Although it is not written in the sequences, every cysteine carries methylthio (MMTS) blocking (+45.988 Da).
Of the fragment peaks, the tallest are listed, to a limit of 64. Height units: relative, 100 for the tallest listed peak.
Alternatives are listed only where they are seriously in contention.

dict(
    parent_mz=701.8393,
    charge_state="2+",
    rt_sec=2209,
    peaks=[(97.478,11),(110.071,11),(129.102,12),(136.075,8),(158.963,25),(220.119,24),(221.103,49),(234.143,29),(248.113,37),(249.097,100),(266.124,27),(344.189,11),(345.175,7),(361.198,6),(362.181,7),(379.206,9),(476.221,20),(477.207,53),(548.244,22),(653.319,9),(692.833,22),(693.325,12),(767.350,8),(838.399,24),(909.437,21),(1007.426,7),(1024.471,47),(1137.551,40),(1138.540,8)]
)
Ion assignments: 234.143 = y2 +SK, 653.319 = y5 +YQQ, 838.399 = y7 +AN, 909.437 = y8 +A, 1024.471 = y9 +D, 1137.551 = y10 +L, 266.124 = b2 +QH, 379.206 = b3 +L, 129.102 = y1-H2O, 344.189 = y3-H2O, 345.175 = y3-NH3, 1007.426 = y9-NH3, 248.113 = b2-H2O, 249.097 = b2-NH3, 361.198 = b3-H2O, 362.181 = b3-NH3, 476.221 = b4-H2O, 477.207 = b4-NH3, 548.244 = b5-NH3, 692.833 = precursor-H2O^2+, 693.325 = precursor-NH3^2+, 110.071 = imm(H), 136.075 = imm(Y)
Peptide call: QHLDAANYQQSK, 99%
Modifications: none
Elemental formula: C59H91N19O21
Theoretical neutral mass: 1401.6637 Da
Mass error: +0.3 ppm
Bond coverage: 6 of 11
Precursor neutral mass: 1401.664 Da

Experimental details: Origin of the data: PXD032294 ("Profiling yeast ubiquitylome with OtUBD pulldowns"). Sample organism: Saccharomyces cerevisiae. Sample details: material: whole cell lysate, affinity pulldown eluate; medium: YPD; time: mid-exponential phase. Peptides were produced with trypsin as the protease. Note that the instrument was Q Exactive.